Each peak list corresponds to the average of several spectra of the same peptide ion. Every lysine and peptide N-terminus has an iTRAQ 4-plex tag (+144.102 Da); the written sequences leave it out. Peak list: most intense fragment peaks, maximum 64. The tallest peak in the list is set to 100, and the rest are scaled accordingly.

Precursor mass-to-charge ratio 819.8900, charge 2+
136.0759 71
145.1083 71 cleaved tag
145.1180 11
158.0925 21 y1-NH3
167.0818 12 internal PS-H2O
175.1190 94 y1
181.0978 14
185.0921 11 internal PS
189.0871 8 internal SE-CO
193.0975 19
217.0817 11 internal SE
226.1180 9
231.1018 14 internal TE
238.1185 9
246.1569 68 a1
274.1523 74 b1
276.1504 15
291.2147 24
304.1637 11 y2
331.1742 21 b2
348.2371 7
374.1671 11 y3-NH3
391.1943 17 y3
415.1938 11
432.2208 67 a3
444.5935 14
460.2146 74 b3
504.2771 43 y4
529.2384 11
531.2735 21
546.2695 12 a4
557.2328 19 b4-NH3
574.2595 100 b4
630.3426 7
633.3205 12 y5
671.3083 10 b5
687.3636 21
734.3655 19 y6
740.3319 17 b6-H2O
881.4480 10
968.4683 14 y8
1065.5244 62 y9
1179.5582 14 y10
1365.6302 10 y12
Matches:
1. EGENPSFTELSER | 0.99
PTMs: only the fixed ones
Chemical formula: C66[13C]3H107N18[15N]O27
Intensity explained: 77%
Residues the ladder does not order: S6-F7

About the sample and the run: Species of origin: Arabidopsis thaliana. Fragmentation by HCD.